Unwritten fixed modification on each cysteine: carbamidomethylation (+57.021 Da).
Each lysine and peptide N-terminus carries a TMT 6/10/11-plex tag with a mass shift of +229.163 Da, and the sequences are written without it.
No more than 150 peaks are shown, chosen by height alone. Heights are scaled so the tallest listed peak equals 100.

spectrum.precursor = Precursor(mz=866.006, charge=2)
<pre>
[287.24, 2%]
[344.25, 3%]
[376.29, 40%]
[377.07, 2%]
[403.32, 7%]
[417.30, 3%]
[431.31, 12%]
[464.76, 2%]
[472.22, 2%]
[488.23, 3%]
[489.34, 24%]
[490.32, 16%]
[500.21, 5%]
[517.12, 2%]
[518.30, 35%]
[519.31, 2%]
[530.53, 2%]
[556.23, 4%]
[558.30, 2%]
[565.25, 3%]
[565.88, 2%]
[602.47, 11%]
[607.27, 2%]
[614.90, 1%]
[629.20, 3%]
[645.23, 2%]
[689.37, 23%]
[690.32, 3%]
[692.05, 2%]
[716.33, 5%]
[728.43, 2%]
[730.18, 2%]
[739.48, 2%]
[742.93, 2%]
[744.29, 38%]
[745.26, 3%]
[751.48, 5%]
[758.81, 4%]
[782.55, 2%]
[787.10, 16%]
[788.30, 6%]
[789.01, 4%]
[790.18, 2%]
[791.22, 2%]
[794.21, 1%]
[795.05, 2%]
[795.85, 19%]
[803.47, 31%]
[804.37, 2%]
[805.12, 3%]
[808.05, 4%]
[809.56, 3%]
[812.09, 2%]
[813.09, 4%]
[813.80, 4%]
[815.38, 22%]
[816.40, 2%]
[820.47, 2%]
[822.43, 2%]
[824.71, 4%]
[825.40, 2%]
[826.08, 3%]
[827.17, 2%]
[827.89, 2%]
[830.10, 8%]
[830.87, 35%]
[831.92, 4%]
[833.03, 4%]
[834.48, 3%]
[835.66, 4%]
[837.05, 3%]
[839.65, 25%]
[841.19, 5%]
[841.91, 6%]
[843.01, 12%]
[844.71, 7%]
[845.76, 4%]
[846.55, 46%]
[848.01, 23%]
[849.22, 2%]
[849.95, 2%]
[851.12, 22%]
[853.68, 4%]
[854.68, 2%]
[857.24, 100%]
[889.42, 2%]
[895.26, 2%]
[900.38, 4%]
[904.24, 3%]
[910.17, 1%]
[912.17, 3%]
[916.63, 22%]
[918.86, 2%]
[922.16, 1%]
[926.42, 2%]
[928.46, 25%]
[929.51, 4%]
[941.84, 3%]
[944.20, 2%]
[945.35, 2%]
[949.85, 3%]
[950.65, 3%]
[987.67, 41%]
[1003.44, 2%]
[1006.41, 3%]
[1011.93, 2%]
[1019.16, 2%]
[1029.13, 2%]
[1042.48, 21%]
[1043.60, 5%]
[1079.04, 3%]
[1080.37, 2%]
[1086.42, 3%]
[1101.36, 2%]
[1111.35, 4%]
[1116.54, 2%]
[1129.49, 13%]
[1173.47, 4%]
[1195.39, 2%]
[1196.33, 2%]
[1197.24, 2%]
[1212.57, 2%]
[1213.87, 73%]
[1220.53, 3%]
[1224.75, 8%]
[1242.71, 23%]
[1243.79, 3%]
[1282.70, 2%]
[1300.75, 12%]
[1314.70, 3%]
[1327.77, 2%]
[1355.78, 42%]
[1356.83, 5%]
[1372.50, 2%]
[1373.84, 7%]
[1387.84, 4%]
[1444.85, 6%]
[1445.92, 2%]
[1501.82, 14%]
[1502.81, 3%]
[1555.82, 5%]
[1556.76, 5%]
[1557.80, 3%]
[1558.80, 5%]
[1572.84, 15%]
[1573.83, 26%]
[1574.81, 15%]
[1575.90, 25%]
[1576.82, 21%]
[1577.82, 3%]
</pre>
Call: GGSSPEALNSLLK
Assignment confidence: firm
Modifications: only the fixed ones
Monoisotopic mass: 1729.9980 Da
Share of listed intensity explained: 53%
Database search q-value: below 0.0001
Protein match: Microtubule-actin cross-linking factor 1, isoforms 1/2/3/4 (Macf1, Q9QXZ0)
Position in protein: 3873-3885
Observed mass: 1729.997 Da
Residues whose order the peaks leave open: P5-E6
Fragment matches:
287.24 → b1
344.25 → b2
376.29 → y1
403.32 → a3
431.31 → b3
489.34 → y2
500.21 → b4-H2O
518.30 → b4
519.31 → b4 isotope
602.47 → y3
689.37 → y4
690.32 → y4 isotope
716.33 → a6
744.29 → b6
745.26 → b6 isotope
803.47 → y5
804.37 → y5 isotope
815.38 → b7
816.40 → b7 isotope
857.24 → prec-H2O++
916.63 → y6
928.46 → b8
929.51 → b8 isotope
987.67 → y7
1042.48 → b9
1043.60 → b9 isotope
1129.49 → b10
1213.87 → y9
1224.75 → b11-H2O
1242.71 → b11
1243.79 → b11 isotope
1300.75 → y10
1327.77 → a12
1355.78 → b12
1356.83 → b12 isotope
1387.84 → y11
1444.85 → y12
1445.92 → y12 isotope

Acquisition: Sample: Mus musculus. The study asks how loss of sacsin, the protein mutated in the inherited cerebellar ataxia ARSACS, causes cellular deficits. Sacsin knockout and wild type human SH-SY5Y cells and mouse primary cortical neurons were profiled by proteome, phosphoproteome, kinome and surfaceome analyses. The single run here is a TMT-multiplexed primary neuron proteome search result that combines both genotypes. Proteolytic enzyme: trypsin. MS/MS fragmentation: CID. Fragment tolerance: 0.5 m/z.